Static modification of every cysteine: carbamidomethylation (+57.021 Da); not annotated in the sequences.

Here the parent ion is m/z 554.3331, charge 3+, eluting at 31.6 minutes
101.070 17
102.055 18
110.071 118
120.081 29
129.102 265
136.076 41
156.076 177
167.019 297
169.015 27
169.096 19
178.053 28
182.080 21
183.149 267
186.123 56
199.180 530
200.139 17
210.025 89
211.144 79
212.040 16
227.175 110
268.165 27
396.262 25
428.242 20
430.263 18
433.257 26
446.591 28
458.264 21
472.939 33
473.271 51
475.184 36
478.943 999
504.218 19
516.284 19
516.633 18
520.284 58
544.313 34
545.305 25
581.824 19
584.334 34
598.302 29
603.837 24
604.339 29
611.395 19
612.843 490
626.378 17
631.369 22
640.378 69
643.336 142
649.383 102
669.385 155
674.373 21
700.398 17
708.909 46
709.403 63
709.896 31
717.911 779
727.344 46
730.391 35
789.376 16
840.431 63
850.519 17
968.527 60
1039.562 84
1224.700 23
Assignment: LIPIGKAKIERQGTH - firm
Mods: none
Formula: C74H129N23O20
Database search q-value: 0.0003
Source protein: Pyruvate dehydrogenase E1 component subunit beta, mitochondrial (PDHB, P11177)
Precursor neutral mass: 1659.977 Da
Residues the ladder does not order: R11-T14
Annotation:
| m/z | ion |
|---|---|
| 101.070 | Q immonium |
| 102.055 | E immonium |
| 110.071 | H immonium |
| 156.076 | y1 |
| 183.149 | int IP-CO |
| 186.123 | int GK |
| 199.180 | a2 |
| 200.139 | int KA |
| 211.144 | int IP |
| 227.175 | b2 |
| 268.165 | int PIG |
| 396.262 | int PIGK |
| 446.591 | y12+++ |
| 478.943 | y13+++ |
| 520.284 | y9++ |
| 584.334 | y10++ |
| 598.302 | y5 |
| 603.837 | y11-H2O++ |
| 604.339 | y11-H2O++ isotope |
| 612.843 | y11++ |
| 669.385 | y12++ |
| 708.909 | y13-H2O++ |
| 709.403 | y13-NH3++ |
| 717.911 | y13++ |
| 727.344 | y6 |
| 840.431 | y7 |
| 968.527 | y8 |
| 1039.562 | y9 |

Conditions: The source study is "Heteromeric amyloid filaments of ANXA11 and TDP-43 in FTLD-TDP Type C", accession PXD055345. Source organism: Homo sapiens. Experimental condition: material: prefrontal cortex, sarkosyl-insoluble filament extract; clinical group: FTLD-TDP type C; extract: sarkosyl-insoluble, chymotrypsin digest; fraction: 2. The proteins had been digested by chymotrypsin. Instrument = Q Exactive Plus; fragmentation = HCD.